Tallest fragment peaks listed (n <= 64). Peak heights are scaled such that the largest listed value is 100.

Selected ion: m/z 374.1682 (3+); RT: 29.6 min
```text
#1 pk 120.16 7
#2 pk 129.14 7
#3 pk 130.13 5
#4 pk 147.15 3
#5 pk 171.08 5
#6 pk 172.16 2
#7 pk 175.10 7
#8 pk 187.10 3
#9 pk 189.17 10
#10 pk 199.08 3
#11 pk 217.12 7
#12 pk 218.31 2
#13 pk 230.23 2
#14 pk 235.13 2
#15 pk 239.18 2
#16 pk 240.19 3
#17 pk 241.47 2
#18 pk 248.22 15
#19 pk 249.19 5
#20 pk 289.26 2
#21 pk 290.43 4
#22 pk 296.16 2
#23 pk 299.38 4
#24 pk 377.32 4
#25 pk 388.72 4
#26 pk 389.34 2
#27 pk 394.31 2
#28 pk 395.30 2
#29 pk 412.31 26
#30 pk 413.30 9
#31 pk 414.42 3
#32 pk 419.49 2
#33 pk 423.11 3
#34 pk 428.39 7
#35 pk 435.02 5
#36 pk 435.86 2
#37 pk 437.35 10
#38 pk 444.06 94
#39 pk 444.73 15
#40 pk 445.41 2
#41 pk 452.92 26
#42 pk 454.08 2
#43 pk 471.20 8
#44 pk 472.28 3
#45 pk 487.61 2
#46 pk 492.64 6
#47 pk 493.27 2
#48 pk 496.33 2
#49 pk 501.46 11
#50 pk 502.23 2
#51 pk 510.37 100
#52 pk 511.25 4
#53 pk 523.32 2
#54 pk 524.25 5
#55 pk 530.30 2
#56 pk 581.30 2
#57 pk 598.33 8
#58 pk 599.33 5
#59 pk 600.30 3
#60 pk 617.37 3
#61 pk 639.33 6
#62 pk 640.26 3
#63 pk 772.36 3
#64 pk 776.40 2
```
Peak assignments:
y1	147.15
y2	248.22
y3	377.32
y4	524.25
y5	639.33
y6	776.40
y6²⁺	388.72
y7²⁺	452.92
y8²⁺	510.37
b2	217.12
b7²⁺	437.35
y1-H2O	129.14
y8-H2O²⁺	501.46
b2-H2O	199.08
a2 or y3²⁺	189.17
imm(F)	120.16
y5+i	640.26
Putative peptide: TDQHDFETK [firm, 99%]
Modifications: none
Calculated mass: 1119.4833 Da
Intensity explained: 44%
Cleavages seen: 8 of 8
Precursor neutral mass: 1119.483 Da
Order taken from the database: none

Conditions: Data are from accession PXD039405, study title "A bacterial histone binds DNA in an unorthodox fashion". Conditions of this sample: organism: Bdellovibrio bacteriovorus; material: cells; extract: sucrose gradient top fraction (soluble cytosolic proteins); method: LTQ Orbitrap Velos, CID, 120 min stepped gradient. The proteins underwent trypsin digestion. Fragmentation | CID. Low-resolution MS/MS; allow 0.5 m/z on fragment masses.